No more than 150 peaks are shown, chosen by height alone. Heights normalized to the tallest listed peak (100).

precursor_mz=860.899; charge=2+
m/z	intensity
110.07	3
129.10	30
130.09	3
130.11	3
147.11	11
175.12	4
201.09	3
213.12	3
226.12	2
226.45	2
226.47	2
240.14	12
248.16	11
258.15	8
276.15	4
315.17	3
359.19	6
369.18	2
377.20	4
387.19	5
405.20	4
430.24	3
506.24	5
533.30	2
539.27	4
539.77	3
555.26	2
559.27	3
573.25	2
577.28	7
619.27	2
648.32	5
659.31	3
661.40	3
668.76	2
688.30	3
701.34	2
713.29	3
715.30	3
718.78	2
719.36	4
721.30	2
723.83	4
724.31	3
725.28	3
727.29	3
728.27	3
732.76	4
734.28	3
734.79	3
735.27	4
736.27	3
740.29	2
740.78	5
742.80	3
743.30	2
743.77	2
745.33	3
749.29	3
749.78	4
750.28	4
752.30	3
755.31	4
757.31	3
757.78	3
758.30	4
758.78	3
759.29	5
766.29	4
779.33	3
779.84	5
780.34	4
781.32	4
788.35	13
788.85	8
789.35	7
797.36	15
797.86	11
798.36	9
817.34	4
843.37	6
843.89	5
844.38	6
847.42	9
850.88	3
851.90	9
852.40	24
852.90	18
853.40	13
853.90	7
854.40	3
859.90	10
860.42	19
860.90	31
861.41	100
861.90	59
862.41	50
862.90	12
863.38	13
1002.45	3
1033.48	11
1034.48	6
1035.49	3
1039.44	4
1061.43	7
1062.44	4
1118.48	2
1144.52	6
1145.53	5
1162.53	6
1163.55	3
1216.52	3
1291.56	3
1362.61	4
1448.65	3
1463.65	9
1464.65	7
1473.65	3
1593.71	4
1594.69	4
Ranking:
- KETAEEGEGAAAAEETK - very high
Elemental formula: C69H113N19O32
Calculated monoisotopic mass: 1719.7799 Da
Bonds covered: 14 of 16
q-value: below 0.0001
Neutral mass: 1719.783 Da
Fragment assignments: 129.10 -> y1-H2O | 130.09 -> y1-NH3 | 130.11 -> y1-H2O isotope | 147.11 -> y1 | 201.09 -> int AE | 240.14 -> b2-H2O | 248.16 -> y2 | 258.15 -> b2 | 359.19 -> b3 | 377.20 -> y3 | 387.19 -> y8-NH3 2+ | 430.24 -> b4 | 506.24 -> y4 | 559.27 -> b5 | 573.25 -> y12-NH3 2+ | 577.28 -> y5 | 648.32 -> y6 | 688.30 -> b6 | 701.34 -> y7-H2O | 719.36 -> y7 | 723.83 -> y15-NH3 2+ | 745.33 -> b7 | 779.33 -> b16-NH3 2+ | 779.84 -> b16-NH3 2+ isotope | 780.34 -> b16-NH3 2+ 2nd isotope | 788.35 -> y16-NH3 2+ | 788.85 -> y16-NH3 2+ isotope | 789.35 -> y16-NH3 2+ 2nd isotope | 847.42 -> y9 | 851.90 -> p-H2O 2+ | 852.40 -> p-NH3 2+ | 852.90 -> p-NH3 2+ isotope | 853.40 -> p-NH3 2+ 2nd isotope | 853.90 -> p-NH3 2+ 3rd isotope | 860.90 -> p 2+ | 1002.45 -> b10 | 1033.48 -> y11 | 1144.52 -> b12 | 1145.53 -> b12 isotope | 1162.53 -> y12 | 1291.56 -> y13 | 1362.61 -> y14 | 1463.65 -> y15 | 1464.65 -> y15 isotope | 1473.65 -> b15

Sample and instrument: The peptides result from digestion with trypsin. Ions fragmented via HCD.